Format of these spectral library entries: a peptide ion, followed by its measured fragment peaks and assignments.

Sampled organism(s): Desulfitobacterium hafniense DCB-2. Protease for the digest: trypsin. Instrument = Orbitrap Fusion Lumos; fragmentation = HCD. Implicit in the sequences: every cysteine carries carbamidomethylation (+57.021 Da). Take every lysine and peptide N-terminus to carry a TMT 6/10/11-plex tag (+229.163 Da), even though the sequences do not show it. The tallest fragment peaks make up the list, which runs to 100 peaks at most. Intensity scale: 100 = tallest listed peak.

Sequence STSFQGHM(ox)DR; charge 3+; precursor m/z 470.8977
100.077 4
100.113 10
101.072 12 Imm-Q
102.056 5
110.072 69 Imm-H
112.088 6 Imm-R-NH3
114.129 3
115.088 4
116.072 15
120.082 100 Imm-F
136.077 3
143.119 5
146.082 15
156.078 6
157.135 4
158.094 5 y1-NH3
159.102 5
166.062 3
167.094 7 internal-GH-CO
170.122 3
171.078 3
173.130 13
173.151 3
175.120 54 y1
178.063 4
178.253 23
189.125 4
195.089 14 internal-GH
203.141 4
209.141 3
218.104 3
219.136 3
230.172 24 intact tag
230.179 3
235.136 7
242.107 5
255.627 14 y4-CH4SO++
258.138 3
262.132 3
266.619 6
273.122 5 y2-NH3
278.127 13
284.138 5
287.626 3 y4++
289.211 4 a1
290.148 13 y2
306.122 5
312.181 4
317.205 12 b1
339.163 3
339.238 4
339.654 5
353.852 3
355.704 5
356.160 3
367.233 11
369.202 3
373.186 38 y3-CH4SO
374.227 4
376.278 3
386.264 3
390.259 9 a2
393.156 4
400.243 7 b2-H2O
418.254 39 b2
427.724 3
437.185 4 y3
443.891 4
461.260 10
461.294 3
465.243 3
473.757 4
474.866 3
475.277 3
477.292 22 a3
487.276 28 b3-H2O
505.287 93 b3
510.246 21 y4-CH4SO
512.818 3
530.297 9
567.268 55 y5-CH4SO
601.335 14
606.351 4
624.362 23 a4
630.371 3
631.267 11 y5
634.063 3
634.345 4 b4-H2O
652.356 23 b4
669.383 7
677.315 3
678.301 23
695.328 11 y6-CH4SO
752.421 3 a5
780.415 8 b5
792.418 4
820.408 3 b6-NH3
837.438 10 b6
1040.565 4
1102.713 3
Estimated confidence: 99%